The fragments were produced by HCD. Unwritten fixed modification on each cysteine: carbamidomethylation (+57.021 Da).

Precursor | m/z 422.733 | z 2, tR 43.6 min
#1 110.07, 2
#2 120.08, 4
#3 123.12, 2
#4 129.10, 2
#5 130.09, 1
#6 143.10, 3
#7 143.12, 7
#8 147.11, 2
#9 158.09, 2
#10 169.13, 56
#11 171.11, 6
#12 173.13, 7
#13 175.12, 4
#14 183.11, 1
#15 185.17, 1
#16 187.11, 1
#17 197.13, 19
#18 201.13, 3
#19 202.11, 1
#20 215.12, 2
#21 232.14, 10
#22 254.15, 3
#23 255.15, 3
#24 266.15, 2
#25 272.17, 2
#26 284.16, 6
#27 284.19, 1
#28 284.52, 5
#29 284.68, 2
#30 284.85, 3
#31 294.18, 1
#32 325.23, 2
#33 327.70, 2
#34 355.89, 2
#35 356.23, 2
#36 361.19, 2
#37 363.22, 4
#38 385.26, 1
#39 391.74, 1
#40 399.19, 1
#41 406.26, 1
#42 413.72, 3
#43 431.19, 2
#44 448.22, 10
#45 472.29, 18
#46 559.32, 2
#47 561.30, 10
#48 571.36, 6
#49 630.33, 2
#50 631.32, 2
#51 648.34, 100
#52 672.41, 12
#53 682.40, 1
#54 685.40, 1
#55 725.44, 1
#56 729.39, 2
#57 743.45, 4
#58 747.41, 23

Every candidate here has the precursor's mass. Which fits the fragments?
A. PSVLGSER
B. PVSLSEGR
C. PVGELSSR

B. Match counts for b and y ions: 5 for A, 9 for B and 5 for C.

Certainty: 99%
What each peak is: 158.09 (y1-NH3), 169.13 (a2), 173.13 (internal SL-CO), 175.12 (y1), 183.11 (internal SL-H2O), 187.11 (internal VS), 197.13 (b2), 201.13 (internal SL), 215.12 (y2-NH3), 232.14 (y2), 266.15 (b3-H2O), 284.16 (b3), 361.19 (y3), 413.72 (p-H2O++), 431.19 (y4-NH3), 448.22 (y4), 561.30 (y5), 630.33 (y6-H2O), 631.32 (y6-NH3), 648.34 (y6), 729.39 (y7-H2O), 747.41 (y7)